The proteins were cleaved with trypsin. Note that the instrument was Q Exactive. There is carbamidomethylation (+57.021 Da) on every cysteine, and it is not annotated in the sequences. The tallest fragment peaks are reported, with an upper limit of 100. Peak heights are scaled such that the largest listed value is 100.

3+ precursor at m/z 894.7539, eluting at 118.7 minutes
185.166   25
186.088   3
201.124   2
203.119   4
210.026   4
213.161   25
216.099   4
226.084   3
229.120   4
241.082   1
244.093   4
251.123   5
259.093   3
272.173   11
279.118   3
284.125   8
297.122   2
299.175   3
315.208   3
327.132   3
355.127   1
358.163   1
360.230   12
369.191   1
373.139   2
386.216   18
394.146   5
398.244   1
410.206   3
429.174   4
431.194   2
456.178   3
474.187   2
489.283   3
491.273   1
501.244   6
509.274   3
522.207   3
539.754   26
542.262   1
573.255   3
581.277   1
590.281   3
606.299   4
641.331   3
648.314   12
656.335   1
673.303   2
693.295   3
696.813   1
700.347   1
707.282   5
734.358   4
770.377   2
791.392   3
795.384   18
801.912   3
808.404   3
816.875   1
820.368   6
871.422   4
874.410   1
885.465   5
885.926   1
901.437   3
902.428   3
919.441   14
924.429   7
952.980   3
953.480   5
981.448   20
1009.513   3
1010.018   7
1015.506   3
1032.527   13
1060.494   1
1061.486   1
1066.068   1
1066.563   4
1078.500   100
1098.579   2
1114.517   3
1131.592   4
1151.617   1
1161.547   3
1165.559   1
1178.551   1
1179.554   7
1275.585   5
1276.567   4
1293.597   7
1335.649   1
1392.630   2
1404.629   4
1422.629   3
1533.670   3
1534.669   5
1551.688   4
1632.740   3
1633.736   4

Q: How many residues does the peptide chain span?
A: 23 residues in total.

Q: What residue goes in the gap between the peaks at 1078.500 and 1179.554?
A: Peak-to-peak difference 101.054; matches threonine (T), residue mass 101.048.

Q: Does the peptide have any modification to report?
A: No modifications to list.

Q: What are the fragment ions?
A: 185.166 (a2); 186.088 (internal QG); 201.124 (internal VE-CO); 213.161 (b2); 216.099 (internal NT); 229.120 (internal VE); 241.082 (internal EE-H2O); 244.093 (internal DQ); 251.123 (y4++); 259.093 (internal EE); 272.173 (y2); 279.118 (internal FM); 284.125 (internal PGE); 299.175 (internal GQI); 327.132 (internal DNP); 355.127 (internal EEN-H2O); 358.163 (internal VEE); 360.230 (b3); 369.191 (y3-NH3); 373.139 (internal EEN); 386.216 (y3); 394.146 (internal FMD); 398.244 (internal GQIV); 429.174 (internal DQGQ); 431.194 (internal PGEF); 474.187 (internal EENT); 491.273 (b4); 501.244 (y4); 522.207 (internal FMDQ); 539.754 (y9++); 581.277 (y10-H2O++); 590.281 (y10++); 606.299 (b5); 648.314 (y5); 693.295 (internal PGEFFD); 734.358 (b6); 795.384 (y6); 816.875 (y14-H2O++); 901.437 (b8-H2O); 919.441 (b8); 924.429 (y7); 981.448 (y8); 1015.506 (b9-NH3); 1032.527 (b9); 1060.494 (y9-H2O); 1078.500 (y9); 1131.592 (b10); 1161.547 (y10-H2O); 1179.554 (y10); 1275.585 (y11-H2O); 1276.567 (y11-NH3); 1293.597 (y11); 1404.629 (y12-H2O); 1422.629 (y12); 1533.670 (y13-H2O); 1534.669 (y13-H2O 13C); 1551.688 (y13); 1632.740 (y14-H2O); 1633.736 (y14-NH3)

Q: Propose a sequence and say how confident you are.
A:
1) VIFMDQGQIVEENTPGEFFDNPR (confidence 99%)

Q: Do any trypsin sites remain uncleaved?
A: Count: 0.

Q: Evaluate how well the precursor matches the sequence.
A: Taking 894.7550 as the calculated m/z, the error equals -1.2 ppm.